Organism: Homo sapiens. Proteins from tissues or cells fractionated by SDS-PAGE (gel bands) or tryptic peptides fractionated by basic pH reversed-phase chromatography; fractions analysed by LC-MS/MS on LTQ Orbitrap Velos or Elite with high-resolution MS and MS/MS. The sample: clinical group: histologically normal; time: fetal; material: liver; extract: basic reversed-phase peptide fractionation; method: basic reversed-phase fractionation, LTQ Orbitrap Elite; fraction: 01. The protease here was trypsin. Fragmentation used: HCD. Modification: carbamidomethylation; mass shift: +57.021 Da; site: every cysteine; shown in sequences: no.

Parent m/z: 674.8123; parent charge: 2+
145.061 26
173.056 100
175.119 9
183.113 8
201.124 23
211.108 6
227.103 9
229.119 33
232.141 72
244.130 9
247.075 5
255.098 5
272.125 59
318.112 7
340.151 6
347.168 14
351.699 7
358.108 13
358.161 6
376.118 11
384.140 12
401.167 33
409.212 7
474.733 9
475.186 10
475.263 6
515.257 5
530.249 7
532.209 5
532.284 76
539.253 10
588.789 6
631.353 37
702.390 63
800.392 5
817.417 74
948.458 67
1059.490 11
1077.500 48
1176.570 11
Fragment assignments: a1 145.061 | b1 173.056 | y1 175.119 | int. VE-CO 201.124 | int. VE-H2O 211.108 | int. VE 229.119 | y2 232.141 | a2 244.130 | int. MD 247.075 | b2 272.125 | int. MDA 318.112 | y3 347.168 | y7++ 351.699 | int. EMD-H2O 358.108 | int. EMD 376.118 | b3 401.167 | y8++ 409.212 | y9++ 474.733 | int. VEMD 475.186 | y4 475.263 | y5-NH3 515.257 | y10-H2O++ 530.249 | b4 532.209 | y5 532.284 | y10++ 539.253 | y11++ 588.789 | y6 631.353 | y7 702.390 | y8-NH3 800.392 | y8 817.417 | y9 948.458 | y10-H2O 1059.490 | y10 1077.500 | y11 1176.570
Potential peptides:
1) [Carbamyl]-EVEMDAVGKDGR, 99%
Modified residues: carbamylation on the N-terminus | Chemical formula: C53H89N17O22S | Mass error: +0.9 ppm | Cleavages seen: 11 of 11 | Taxon: Homo sapiens